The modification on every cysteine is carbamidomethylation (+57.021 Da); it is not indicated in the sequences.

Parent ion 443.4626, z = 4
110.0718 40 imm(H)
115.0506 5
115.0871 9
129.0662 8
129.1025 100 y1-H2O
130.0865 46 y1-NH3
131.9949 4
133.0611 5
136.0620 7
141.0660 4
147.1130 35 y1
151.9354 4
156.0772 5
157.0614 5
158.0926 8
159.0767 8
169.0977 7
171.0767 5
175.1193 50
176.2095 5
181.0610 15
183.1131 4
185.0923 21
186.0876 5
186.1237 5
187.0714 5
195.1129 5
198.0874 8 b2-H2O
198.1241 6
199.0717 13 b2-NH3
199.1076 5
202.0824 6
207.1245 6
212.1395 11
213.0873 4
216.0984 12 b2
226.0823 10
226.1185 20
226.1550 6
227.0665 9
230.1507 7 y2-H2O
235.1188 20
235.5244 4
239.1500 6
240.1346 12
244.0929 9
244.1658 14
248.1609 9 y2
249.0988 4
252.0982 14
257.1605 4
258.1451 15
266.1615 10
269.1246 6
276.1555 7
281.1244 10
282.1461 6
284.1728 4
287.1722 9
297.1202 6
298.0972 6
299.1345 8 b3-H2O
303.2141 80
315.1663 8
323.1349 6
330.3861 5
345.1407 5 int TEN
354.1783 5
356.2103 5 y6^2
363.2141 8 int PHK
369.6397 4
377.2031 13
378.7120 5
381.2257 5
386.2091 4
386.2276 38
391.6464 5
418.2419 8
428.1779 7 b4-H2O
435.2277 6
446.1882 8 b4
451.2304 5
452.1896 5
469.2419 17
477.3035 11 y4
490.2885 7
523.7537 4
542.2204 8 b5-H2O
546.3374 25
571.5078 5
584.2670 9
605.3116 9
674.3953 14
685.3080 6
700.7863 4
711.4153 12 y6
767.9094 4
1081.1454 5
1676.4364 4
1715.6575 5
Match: QSTENADQDAPHKTTK [highly likely]
Monoisotopic mass: 1769.8180 Da
Cleavages seen: 6 of 15
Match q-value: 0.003
Taxon: Mus musculus
Observed mass: 1769.821 Da

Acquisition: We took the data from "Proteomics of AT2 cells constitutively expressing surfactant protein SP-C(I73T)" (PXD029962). The origin of the sample is Mus musculus. The sample: strain: C57BL/6J; material: isolated lung alveolar type 2 cells; genotype: Sftpc I73T knock-in with Emc3 deletion in AT2 cells (I73T/CreERT;Emc3 flox/flox). The sample was digested using trypsin. Acquired on Q Exactive HF with HCD.